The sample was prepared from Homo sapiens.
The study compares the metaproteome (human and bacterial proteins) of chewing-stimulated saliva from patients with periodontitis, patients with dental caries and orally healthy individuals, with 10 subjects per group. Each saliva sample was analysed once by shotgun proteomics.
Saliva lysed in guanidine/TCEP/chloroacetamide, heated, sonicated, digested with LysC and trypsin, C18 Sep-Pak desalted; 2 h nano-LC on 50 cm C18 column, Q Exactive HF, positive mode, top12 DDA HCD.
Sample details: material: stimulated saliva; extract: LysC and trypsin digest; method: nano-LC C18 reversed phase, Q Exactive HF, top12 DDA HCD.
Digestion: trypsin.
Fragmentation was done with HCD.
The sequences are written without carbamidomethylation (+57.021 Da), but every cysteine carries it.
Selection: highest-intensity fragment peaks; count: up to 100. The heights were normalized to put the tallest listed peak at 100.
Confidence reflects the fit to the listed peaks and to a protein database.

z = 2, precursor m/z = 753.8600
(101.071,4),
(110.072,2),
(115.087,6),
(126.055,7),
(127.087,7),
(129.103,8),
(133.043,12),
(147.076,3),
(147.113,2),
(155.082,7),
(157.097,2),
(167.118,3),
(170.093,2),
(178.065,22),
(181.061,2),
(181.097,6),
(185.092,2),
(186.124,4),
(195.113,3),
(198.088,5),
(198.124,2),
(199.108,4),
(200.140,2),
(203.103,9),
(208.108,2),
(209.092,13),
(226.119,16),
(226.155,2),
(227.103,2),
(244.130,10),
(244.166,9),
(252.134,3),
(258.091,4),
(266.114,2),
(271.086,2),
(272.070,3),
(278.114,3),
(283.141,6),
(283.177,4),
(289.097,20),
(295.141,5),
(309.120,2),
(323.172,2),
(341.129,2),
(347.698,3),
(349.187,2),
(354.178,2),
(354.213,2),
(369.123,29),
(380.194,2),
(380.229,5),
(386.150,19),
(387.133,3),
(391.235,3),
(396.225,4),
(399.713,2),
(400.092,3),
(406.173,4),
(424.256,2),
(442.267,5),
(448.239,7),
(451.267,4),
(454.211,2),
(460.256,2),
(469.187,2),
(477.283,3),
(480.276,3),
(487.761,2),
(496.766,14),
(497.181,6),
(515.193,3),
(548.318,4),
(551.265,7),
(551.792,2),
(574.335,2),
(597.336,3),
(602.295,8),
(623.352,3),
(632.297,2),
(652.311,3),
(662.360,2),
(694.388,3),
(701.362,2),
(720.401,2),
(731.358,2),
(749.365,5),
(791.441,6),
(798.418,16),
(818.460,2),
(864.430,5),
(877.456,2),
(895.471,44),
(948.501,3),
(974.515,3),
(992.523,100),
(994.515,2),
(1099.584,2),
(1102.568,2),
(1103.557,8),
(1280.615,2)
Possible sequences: {"Q[Deamidated]PCQPPPVCPTPK": "98%"}
PTMs: deamidation on Q1 | Calculated mass: 1505.7007 Da | Precursor mass error: +3.2 ppm
Labelled peaks: immonium Q 101.071, y1-H2O 129.103, immonium C(cam) 133.043, y1 147.113, internal-PP-CO 167.118, internal-PP 195.113, internal-QP-CO 198.124, a2 199.108, b2-H2O 209.092, internal-QP 226.119, y2-H2O 226.155, b2 227.103, y2 244.166, internal-PC 258.091, internal-CQ 289.097, internal-QPP 323.172, b3-H2O 369.123, internal-PCQ 386.150, b3 387.133, internal-PPPV 391.235, y7(2+) 399.713, y4-H2O 424.256, y4 442.267, y8(2+) 448.239, internal-PPVC 454.211, y9-H2O(2+) 487.761, y9(2+) 496.766, b4-H2O 497.181, b4 515.193, internal-PPPVC 551.265, y10-H2O(2+) 551.792, y5 602.295, y11-NH3(2+) 632.297, internal-PPVCPT 652.311, y6 701.362, y7 798.418, y8-H2O 877.456, y8 895.471, y9-H2O 974.515, y9 992.523, y10-H2O 1102.568, y10-NH3 1103.557, y11 1280.615